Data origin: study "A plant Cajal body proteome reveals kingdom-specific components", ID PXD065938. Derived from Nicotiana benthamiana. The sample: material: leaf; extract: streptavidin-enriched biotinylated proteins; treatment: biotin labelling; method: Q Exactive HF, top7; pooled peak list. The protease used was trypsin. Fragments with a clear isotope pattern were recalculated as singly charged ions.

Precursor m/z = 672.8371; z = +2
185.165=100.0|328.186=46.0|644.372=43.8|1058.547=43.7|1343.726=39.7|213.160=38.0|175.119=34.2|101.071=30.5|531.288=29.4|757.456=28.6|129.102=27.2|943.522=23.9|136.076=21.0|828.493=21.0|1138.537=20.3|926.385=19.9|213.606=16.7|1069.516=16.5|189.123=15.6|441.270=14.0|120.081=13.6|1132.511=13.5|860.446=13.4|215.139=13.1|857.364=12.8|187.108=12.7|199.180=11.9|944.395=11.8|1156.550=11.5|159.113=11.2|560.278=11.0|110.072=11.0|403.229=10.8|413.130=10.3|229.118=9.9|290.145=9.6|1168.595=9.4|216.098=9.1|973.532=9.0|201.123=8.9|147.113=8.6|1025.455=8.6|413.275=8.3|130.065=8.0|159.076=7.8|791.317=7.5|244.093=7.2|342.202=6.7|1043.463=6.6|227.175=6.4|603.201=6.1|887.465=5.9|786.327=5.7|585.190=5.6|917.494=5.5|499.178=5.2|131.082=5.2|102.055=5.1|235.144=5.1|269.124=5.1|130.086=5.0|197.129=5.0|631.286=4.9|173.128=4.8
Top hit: ASQDDALLQLDR - fairly high, 90%
Modified residues: none
Theoretical neutral mass: 1343.6681 Da
Precursor mass error: -6.3 ppm
Explained intensity: 31%
Neutral mass: 1343.660 Da
Ion assignments: 101.071 imm Q | 131.082 a2 | 159.076 b2 | 175.119 y1 | 269.124 b3-H2O | 290.145 y2 | 403.229 y3 | 499.178 b5-H2O | 531.288 y4 | 644.372 y5 | 757.456 y6 | 828.493 y7 | 943.522 y8 | 1058.547 y9 | 1168.595 y10-H2O